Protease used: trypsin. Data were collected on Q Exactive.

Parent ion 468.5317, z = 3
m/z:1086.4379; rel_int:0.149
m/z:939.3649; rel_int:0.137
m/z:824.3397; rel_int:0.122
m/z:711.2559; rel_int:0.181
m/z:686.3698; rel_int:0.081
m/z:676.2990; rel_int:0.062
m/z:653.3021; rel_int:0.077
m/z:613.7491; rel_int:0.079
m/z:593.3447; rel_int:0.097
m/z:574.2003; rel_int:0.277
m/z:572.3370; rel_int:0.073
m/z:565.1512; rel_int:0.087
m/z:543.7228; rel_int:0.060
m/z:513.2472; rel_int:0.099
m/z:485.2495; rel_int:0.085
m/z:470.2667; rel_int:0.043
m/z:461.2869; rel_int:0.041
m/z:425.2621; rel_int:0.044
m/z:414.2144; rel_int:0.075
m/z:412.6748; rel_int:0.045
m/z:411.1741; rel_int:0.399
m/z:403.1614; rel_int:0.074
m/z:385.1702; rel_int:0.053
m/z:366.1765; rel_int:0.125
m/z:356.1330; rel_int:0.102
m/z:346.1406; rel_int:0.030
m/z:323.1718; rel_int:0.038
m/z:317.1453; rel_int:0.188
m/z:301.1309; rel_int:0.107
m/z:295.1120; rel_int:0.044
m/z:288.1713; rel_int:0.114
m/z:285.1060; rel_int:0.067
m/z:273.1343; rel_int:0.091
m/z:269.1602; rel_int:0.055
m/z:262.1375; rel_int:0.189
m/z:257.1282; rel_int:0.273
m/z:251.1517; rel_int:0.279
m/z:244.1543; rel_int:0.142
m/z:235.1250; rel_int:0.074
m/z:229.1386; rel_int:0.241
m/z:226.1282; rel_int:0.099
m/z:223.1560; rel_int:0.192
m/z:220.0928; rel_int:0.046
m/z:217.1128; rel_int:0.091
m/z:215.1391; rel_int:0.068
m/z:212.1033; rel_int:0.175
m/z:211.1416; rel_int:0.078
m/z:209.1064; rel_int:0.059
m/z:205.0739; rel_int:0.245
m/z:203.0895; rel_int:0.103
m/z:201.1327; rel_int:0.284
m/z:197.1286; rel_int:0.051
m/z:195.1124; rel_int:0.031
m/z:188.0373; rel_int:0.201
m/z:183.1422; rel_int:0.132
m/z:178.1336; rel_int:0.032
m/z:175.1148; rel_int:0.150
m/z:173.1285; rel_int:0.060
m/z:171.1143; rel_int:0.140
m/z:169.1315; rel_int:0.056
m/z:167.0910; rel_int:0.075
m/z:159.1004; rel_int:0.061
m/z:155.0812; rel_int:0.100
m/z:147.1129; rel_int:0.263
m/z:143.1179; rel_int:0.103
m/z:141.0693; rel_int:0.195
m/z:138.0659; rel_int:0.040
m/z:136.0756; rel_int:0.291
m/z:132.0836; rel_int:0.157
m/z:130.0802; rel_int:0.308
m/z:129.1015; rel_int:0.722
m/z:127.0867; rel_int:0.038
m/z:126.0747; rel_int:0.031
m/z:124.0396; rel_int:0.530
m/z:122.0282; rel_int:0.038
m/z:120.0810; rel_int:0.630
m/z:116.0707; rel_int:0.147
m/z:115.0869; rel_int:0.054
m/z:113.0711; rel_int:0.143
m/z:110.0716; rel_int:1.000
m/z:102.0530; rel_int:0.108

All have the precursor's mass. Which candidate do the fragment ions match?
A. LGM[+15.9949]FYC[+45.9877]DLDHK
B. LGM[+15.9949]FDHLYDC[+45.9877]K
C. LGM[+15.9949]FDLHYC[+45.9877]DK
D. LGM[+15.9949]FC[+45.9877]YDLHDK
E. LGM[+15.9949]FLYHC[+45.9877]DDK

C - LGM[+15.9949]FDLHYC[+45.9877]DK.

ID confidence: near certain, 99%
Ion assignments:
mz,ion
147.1129,y1+
262.1375,y2+
574.2003,y4+
711.2559,y5+
356.1330,y5++
824.3397,y6+
412.6748,y6++
939.3649,y7+
1086.4379,y8+
543.7228,y8++
171.1143,b2+
129.1015,y1-H2O+
143.1179,a2+
366.1765,internal DLH
414.2144,internal LHY
513.2472,internal FDLH
565.1512,internal HYC[+45.9877]D
110.0716,Imm-H
120.0810,Imm-F
136.0756,Imm-Y